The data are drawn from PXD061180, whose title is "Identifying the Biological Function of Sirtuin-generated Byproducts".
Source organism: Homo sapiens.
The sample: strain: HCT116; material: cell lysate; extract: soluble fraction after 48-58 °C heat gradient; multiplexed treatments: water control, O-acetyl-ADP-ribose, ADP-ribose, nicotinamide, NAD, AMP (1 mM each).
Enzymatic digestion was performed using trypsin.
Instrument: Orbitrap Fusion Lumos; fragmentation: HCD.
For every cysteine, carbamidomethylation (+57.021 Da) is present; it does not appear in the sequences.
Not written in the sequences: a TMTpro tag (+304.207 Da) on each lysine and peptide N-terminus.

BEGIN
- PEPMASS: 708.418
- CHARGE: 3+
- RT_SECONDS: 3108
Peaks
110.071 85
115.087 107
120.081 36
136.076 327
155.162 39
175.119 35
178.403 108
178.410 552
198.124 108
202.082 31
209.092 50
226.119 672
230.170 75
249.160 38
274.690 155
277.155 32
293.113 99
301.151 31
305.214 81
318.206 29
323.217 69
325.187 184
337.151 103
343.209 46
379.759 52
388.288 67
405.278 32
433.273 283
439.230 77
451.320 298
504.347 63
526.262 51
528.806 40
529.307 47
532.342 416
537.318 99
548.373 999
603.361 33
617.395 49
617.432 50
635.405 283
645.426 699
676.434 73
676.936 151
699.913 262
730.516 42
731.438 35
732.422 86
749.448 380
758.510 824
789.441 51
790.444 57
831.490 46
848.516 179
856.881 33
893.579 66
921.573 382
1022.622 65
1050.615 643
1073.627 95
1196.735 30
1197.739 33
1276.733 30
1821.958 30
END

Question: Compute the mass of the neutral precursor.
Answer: Neutral mass = 3 × (m/z − 1.00728) = 2122.232 Da.

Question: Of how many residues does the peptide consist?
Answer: Peptide length = 13 residues.

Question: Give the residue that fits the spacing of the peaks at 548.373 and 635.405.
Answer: The gap equals 87.032 and corresponds to serine (S), which has a residue mass of 87.032.

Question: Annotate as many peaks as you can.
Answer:
451.32 → y1 +K
548.37 → y2 +P
274.69 → y2(2+)
635.41 → y3 +S
318.21 → y3(2+)
749.45 → y4 +N
848.52 → y5 +V
1073.63 → y7 +PQ
537.32 → y7(2+)
433.27 → b1 +Q
532.34 → b2 +V
645.43 → b3 +L
758.51 → b4 +L
921.57 → b5 +Y
1050.62 → b6 +E
617.40 → y3-18
731.44 → y4-18
732.42 → y4-17
831.49 → y5-17
528.81 → y7-17(2+)
405.28 → a1
504.35 → a2
617.43 → a3
730.52 → a4
893.58 → a5
1022.62 → a6
198.12 → internal-PQ-28
202.08 → internal-NS
226.12 → internal-PQ
249.16 → internal-LY-28
277.16 → internal-LY
293.11 → internal-YE
301.15 → internal-VNS
325.19 → internal-PQV
439.23 → internal-PQVN
526.26 → internal-PQVNS
136.08 → Imm-Y
305.21 → intact tag
529.31 → y7-17(2+) iso1

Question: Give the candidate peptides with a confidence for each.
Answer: QVLLYEPQVNSPK
Certainty: almost certain
Other possibilities: none

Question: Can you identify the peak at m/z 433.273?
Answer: The signal at m/z 433.273 corresponds to b1, namely the first residue (Q), charge 1+.

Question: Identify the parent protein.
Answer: Cullin-5 (CUL5, Q93034), residues 646 to 658.

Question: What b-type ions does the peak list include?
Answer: b1, b2, b3, b4, b5 and b6.

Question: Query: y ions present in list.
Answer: y1, y2, y3, y4, y5 and y7.